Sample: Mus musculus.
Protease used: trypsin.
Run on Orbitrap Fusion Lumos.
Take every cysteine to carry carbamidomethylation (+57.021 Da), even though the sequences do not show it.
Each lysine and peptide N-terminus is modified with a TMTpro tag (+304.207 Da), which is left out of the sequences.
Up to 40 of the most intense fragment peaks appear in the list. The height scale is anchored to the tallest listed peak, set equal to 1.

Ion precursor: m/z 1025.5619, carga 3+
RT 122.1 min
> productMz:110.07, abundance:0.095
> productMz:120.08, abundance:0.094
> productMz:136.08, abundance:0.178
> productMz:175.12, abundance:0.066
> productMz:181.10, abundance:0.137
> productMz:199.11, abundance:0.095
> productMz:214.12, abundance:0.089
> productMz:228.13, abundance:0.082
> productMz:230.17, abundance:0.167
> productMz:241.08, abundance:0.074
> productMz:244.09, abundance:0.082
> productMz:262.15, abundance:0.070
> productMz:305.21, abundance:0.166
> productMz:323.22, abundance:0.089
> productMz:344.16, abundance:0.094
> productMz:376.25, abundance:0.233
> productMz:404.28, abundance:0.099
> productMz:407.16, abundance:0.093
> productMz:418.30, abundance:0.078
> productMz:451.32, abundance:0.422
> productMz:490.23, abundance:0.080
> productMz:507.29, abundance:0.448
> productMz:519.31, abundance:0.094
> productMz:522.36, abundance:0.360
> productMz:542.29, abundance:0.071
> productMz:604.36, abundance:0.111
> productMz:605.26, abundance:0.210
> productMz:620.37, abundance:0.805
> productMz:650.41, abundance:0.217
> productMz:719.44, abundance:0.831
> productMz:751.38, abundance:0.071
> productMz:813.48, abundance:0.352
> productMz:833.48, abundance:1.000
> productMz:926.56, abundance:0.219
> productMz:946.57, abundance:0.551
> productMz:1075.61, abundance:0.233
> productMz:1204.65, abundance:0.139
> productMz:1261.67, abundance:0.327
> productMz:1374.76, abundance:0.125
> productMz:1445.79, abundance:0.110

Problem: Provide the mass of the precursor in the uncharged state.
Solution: 3073.664 Da, which is the difference m/z − 1.00728 multiplied by 3.

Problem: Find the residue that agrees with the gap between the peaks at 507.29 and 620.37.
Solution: The gap amounts to 113.08; the matching residue is leucine or isoleucine (L/I) at residue mass 113.08.

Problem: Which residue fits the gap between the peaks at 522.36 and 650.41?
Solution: Between the peaks lies a gap of 128.05, matching glutamine (Q), for which the residue mass is 128.06.

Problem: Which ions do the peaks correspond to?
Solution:
451.32: y1 +K
522.36: y2 +A
650.41: y3 +Q
813.48: y4 +Y
926.56: y5 +L
376.25: b1 +A
507.29: b2 +M
620.37: b3 +L
719.44: b4 +V
833.48: b5 +N
946.57: b6 +L
1075.61: b7 +E
1204.65: b8 +E
1261.67: b9 +G
1374.76: b10 +L
1445.79: b11 +A
181.10: internal PT-18
199.11: internal PT
214.12: internal VN
228.13: internal NL
244.09: internal QD
407.16: internal YQD
490.23: internal PTYQ
605.26: internal PTYQD
136.08: imm Y
305.21: intact tag

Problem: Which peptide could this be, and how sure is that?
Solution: AMLVNLEEGLAPTYQDVLYQAK, 0.99